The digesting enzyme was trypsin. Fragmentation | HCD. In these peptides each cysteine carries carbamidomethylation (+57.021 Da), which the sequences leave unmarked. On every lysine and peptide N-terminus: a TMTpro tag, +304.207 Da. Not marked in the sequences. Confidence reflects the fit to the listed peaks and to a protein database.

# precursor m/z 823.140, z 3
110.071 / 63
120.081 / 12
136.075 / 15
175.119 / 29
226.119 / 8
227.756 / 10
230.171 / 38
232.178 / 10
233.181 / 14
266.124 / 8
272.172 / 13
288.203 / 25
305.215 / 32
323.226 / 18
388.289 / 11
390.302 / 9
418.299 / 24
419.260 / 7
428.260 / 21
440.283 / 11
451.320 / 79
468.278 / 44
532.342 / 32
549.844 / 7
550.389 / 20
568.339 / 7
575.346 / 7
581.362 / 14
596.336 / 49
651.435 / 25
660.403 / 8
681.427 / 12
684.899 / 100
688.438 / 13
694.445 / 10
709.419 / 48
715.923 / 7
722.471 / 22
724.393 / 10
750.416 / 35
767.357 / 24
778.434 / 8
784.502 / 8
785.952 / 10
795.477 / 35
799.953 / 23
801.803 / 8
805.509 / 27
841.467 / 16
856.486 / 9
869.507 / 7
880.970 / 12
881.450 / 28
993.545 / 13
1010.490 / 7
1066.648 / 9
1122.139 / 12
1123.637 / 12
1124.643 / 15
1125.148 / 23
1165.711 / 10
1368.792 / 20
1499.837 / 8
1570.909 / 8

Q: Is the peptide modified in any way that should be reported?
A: Yes. To be listed: oxidation on M14.

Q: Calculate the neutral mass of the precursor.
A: That works out to 2466.398 Da: (m/z − 1.00728) × 3.

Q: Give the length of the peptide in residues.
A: The peptide is 18 residues long.

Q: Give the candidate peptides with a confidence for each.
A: LNRLPAAGVGDMVM[Oxidation]ATVK (0.99)

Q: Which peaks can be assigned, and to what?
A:
684.899: b11++
451.320: y1+
750.416: b12++
305.215: cleaved tag
532.342: b2+
805.509: y5-CH4SO+
651.435: y3+
418.299: b1+
799.953: b13++
722.471: y4+
550.389: y2+
1368.792: b11+
688.438: b3+
390.302: a1+
784.502: b4-NH3+
801.803: precursor-CH4SO+++
1499.837: b12+
869.507: y5+

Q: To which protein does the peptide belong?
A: Large ribosomal subunit protein uL14 (RPL23, P62829), residues 49 to 66.

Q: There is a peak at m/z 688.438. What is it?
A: That's b3+ at m/z 688.438, in other words the first 3 residues (LNR), charge 1+.

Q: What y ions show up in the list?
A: y1, y2, y3, y4 and y5.

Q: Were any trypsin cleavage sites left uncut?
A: n = 1; after R3.